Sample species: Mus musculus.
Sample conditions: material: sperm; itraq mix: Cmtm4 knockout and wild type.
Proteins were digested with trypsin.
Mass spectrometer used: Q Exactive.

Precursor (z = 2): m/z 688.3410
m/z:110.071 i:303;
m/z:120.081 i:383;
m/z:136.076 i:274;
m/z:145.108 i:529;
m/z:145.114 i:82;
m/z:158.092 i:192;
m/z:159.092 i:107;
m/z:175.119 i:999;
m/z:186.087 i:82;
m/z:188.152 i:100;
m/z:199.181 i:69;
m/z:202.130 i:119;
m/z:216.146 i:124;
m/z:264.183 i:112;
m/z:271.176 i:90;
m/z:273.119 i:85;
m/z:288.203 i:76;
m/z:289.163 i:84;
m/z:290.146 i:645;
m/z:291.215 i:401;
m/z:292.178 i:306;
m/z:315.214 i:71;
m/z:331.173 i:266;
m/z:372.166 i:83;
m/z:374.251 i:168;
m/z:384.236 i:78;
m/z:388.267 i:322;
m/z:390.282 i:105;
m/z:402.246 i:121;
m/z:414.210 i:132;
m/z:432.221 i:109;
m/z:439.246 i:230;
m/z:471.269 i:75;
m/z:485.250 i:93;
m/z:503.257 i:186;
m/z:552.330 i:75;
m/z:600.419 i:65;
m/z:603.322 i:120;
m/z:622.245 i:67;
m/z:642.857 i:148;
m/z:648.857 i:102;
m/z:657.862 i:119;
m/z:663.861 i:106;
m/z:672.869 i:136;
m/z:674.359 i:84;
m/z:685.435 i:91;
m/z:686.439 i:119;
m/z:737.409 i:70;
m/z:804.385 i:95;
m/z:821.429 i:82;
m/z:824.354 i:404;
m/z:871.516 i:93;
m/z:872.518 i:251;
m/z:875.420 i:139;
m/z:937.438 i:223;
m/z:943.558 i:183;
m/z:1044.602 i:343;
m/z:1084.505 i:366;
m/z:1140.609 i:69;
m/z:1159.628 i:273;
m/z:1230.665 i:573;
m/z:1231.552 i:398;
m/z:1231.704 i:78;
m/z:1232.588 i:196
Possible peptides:
#1 [iTRAQ4plex]-FFIGQFSDDR (confidence 0.99)
Chemical formula: C61[13C]3H90N15[15N]O18; Monoisotopic mass: 1374.6690 Da; Explained intensity: 38%; Backbone bonds with an ion: 6 of 9; Protein's organism: Mus musculus; Observed mass: 1374.667 Da; Stretches of unproven order: G4-Q5, F6-D8
Marked peaks: 120.081 [F immonium]; 145.108 [cleaved tag]; 158.092 [y1-NH3]; 175.119 [y1]; 264.183 [a1]; 273.119 [y2-NH3]; 290.146 [y2]; 292.178 [b1]; 439.246 [b2]; 552.330 [b3]; 622.245 [y5-NH3]; 737.409 [b5]; 824.354 [y7]; 937.438 [y8]; 1084.505 [y9]